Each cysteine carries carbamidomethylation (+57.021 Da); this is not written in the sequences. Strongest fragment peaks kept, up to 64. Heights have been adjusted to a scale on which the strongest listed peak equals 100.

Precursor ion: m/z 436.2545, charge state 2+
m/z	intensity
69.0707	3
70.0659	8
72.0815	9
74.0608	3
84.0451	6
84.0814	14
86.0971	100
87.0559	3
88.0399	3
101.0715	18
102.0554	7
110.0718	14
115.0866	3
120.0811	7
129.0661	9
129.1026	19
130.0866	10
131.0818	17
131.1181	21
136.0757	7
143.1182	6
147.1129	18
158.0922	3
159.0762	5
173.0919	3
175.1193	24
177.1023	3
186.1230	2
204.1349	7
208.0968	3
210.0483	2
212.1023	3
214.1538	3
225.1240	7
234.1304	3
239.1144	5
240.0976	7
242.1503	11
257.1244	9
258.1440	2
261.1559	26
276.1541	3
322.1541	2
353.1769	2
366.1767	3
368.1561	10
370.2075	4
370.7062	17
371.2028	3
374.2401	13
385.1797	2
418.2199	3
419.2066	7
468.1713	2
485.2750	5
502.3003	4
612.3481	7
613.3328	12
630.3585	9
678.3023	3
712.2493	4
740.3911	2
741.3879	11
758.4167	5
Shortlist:
1. IQQQIGGK [99%]
Molecular formula: C37H66N12O12
Precursor error: +2.4 ppm
Protein match: Long-chain-fatty-acid--CoA ligase (acs-5, Q9XWD1)
Location: 407-414
Neutral mass: 870.494 Da
Peak identities: immonium Q-NH3 84.0451 | immonium K-NH3 84.0814 | immonium L/I 86.0971 | immonium Q 101.0715 | y(1)-H2O 129.1026 | y(1)-NH3 130.0866 | y(1) 147.1129 | y(2)-H2O 186.1230 | y(2) 204.1349 | a(2) 214.1538 | b(2)-NH3 225.1240 | b(2) 242.1503 | internal-QQ 257.1244 | y(3) 261.1559 | b(3) 370.2075 | y(7)-NH3 2+ 371.2028 | y(4) 374.2401 | y(5)-NH3 485.2750 | y(5) 502.3003 | y(6)-NH3 613.3328 | y(6) 630.3585 | y(7)-NH3 741.3879 | y(7) 758.4167

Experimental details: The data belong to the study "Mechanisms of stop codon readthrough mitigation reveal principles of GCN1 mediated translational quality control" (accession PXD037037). The study covers Caenorhabditis elegans and Homo sapiens. Proteolytic enzyme: trypsin. Spectra were recorded on Q Exactive HF using HCD fragmentation.